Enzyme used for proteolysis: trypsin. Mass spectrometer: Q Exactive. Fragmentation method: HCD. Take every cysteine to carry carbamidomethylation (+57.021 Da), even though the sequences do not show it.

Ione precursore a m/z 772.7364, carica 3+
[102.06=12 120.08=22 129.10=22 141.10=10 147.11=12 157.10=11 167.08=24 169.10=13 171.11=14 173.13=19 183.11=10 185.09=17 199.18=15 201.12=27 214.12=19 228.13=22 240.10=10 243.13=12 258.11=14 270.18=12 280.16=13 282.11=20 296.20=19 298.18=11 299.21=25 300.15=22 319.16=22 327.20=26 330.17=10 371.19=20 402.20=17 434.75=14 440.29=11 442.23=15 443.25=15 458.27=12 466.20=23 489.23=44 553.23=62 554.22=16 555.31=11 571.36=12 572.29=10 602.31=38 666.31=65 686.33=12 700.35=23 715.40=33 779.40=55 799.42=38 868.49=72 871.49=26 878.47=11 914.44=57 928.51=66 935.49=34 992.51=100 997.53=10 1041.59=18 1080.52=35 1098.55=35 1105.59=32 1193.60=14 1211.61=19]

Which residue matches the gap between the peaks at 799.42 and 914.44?
The residue matching the gap of 115.02 is aspartate (D), residue mass 115.03.

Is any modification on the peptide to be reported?
Yes, namely oxidation on M19.

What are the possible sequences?
LSLEEQVDPSIIGGVILSM(ox)GDK
Assignment confidence: almost certain, 99%

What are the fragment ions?
  102.06 imm. E
  129.10 y1-H2O
  147.11 y1
  157.10 int. GV
  167.08 int. PS-H2O
  171.11 int. IG
  173.13 a2
  183.11 b2-H2O
  185.09 int. PS
  201.12 b2
  214.12 int. GGV
  228.13 int. QV
  240.10 int. EQ-H2O
  243.13 int. LE
  258.11 int. EQ
  270.18 int. GVI
  280.16 int. PSI-H2O
  296.20 b3-H2O
  298.18 int. PSI
  319.16 y3
  327.20 int. IGGV
  330.17 int. SLE
  402.20 y4-CH4SO
  443.25 b4
  466.20 y4
  489.23 y5-CH4SO
  553.23 y5
  572.29 b5
  602.31 y6-CH4SO
  666.31 y6
  700.35 b6
  715.40 y7-CH4SO
  779.40 y7
  799.42 b7
  871.49 y9-CH4SO
  878.47 y8
  914.44 b8
  928.51 y10-CH4SO
  935.49 y9
  992.51 y10
  1041.59 y11-CH4SO
  1080.52 b10-H2O
  1105.59 y11
  1193.60 b11-H2O
  1211.61 b11

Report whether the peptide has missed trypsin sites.
No.

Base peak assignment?
The m/z 992.51 peak is y10, meaning the last 10 residues (GGVILSMGDK), charge 1+.

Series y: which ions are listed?
y1, y3, y4, y5, y6, y7, y8, y9, y10 and y11.

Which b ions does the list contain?
b2, b4, b5, b6, b7, b8 and b11.